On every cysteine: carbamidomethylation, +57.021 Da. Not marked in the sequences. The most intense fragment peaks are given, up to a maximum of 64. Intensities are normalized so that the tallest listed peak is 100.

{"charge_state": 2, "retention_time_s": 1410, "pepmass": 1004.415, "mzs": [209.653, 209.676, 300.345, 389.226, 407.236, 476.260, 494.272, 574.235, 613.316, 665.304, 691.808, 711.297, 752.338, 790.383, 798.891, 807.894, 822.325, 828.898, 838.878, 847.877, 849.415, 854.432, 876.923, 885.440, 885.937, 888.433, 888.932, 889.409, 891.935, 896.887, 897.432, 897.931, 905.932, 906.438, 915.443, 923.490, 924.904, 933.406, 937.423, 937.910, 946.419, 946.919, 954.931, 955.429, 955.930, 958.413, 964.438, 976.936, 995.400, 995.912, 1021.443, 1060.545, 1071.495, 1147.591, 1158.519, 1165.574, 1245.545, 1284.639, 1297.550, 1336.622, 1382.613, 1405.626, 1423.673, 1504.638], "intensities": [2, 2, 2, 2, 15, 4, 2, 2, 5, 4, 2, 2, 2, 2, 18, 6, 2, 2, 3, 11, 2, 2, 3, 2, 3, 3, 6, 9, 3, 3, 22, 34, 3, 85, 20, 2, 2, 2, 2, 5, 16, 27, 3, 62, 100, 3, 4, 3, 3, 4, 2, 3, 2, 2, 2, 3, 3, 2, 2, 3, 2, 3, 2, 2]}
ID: NTPSQHSHS[Phospho]IQHS[Phospho]PER[Label:13C(6)], probability 98%
Formula: C69[13C]6H118N28O33P2
Calculated mass: 2006.8093 Da
Bond coverage: 7 of 15
From protein: Bcl-2-associated transcription factor 1 (BCLAF1, Q9NYF8)
Residues: 256-271
Labelled peaks:
389.226 → y3-H2O
407.236 → y3
476.260 → y4-H3PO4
574.235 → y4
613.316 → y5-H3PO4
665.304 → b6
691.808 → y11-H3PO4 2+
711.297 → y5
752.338 → b7
822.325 → y6-NH3
847.877 → y14-H3PO4 2+
889.409 → b8
896.887 → y14 2+
955.429 → parent-H3PO4 2+
955.930 → parent-H3PO4 2+ isotope
958.413 → b9-H3PO4
995.400 → parent-H2O 2+
995.912 → parent-NH3 2+
1021.443 → y8-H3PO4
1071.495 → b10-H3PO4
1158.519 → y9-H3PO4
1245.545 → y10-H3PO4
1297.550 → b11
1336.622 → b12-H3PO4
1382.613 → y11-H3PO4

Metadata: Sample species: Homo sapiens. Experimental condition: strain: Jurkat (CD22BBz CAR clone) co-incubated with NALM6; material: cells; time: 15 min co-incubation; extract: phosphopeptides (TiO2 and Fe-NTA enrichment); fraction: high pH fraction 11. The enzyme used for digestion was trypsin. Acquisition details: instrument Q Exactive HF-X, fragmentation HCD.